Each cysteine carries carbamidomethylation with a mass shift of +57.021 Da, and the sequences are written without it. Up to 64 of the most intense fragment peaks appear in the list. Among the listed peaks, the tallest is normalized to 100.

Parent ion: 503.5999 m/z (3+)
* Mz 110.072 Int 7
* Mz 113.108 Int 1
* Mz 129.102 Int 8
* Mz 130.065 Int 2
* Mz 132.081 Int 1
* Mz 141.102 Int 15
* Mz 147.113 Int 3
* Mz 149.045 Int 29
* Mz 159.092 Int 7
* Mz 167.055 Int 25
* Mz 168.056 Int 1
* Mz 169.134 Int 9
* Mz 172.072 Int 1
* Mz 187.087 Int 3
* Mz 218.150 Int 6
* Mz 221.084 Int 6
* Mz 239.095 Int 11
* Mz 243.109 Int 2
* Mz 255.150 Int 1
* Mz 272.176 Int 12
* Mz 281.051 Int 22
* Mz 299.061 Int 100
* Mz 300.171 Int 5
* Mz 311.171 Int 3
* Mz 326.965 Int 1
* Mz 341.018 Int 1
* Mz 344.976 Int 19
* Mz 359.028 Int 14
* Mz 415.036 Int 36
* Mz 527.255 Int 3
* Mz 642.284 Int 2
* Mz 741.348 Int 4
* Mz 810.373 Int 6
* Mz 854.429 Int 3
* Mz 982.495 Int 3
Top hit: IWLNGALVDHGDAK - near certain
Modifications: none
Precursor mass error: -0.3 ppm
Matched intensity: 18%
Backbone bonds with an ion: 8 of 13
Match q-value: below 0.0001
Taxon: Nitrososphaera viennensis
Order not shown by the fragments: I1-W2, L3-N4, G5-A6, H10-D12
Identified fragments: 110.072 Imm-H | 129.102 y1-H2O | 147.113 y1 | 159.092 Imm-W | 187.087 y4-NH3²⁺ | 218.150 y2 | 272.176 a2 | 300.171 b2 | 527.255 y5 | 642.284 y6 | 741.348 y7 | 854.429 y8 | 982.495 y10

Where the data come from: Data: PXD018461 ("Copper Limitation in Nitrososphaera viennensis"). Derived from Nitrososphaera viennensis EN76. Digestion protease: trypsin. The measurements were made on Q Exactive Plus. Fragment m/z values are singly charged equivalents where a charge could be assigned, and as recorded otherwise.